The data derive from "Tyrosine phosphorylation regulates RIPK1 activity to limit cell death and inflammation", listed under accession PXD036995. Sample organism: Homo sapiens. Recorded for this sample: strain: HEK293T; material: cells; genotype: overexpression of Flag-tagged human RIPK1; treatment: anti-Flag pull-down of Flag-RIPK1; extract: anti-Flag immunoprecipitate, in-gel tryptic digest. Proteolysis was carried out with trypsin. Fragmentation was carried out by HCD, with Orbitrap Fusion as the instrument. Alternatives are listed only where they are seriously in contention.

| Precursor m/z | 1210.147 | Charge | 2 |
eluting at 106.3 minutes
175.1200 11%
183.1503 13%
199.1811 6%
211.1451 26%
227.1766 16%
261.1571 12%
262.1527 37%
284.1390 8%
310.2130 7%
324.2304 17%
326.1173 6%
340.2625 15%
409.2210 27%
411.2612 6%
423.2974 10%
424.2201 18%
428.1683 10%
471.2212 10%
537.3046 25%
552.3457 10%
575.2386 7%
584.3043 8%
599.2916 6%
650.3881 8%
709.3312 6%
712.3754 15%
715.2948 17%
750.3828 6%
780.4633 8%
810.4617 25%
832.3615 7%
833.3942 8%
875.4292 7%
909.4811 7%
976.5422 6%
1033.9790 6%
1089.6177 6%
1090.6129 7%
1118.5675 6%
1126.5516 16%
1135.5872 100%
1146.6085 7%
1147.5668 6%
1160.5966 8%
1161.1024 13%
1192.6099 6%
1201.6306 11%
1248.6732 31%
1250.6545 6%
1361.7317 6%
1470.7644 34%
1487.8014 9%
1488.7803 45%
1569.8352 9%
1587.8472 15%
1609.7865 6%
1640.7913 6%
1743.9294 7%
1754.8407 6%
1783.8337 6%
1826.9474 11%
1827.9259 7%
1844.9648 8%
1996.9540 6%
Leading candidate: ILLLQNDPC[+47.9847]LLPEVC[+57.0215]LLYNK (prob. 0.85)
Modifications: trioxidation on C9 and carbamidomethylation on C15; Molecular formula: C108H179N25O33S2; Theoretical neutral mass: 2418.2539 Da; Explained intensity: 40%; From protein: Zinc finger CCCH-type antiviral protein 1-like (ZC3HAV1L, Q96H79); Taxon: Homo sapiens
Annotated peaks: y2 +NK = 261.1571, y3 +Y = 424.2201, y4 +L = 537.3046, y5 +L = 650.3881, y7 +VC[+57.0215] = 909.4811, y9 +PE = 1135.5872, y10 +L = 1248.6732, y11 +L = 1361.7317, y13 +PC[+47.9847] = 1609.7865, b2 +IL = 227.1766, b3 +L = 340.2625, b7 = 810.4617, y9-NH3 = 1118.5675, a2 = 199.1811, prec-NH3++ = 1201.6306, int LLP = 324.2304, int LQND = 471.2212, int PEVC[+57.0215]L = 599.2916, int PEVC[+57.0215]LL = 712.3754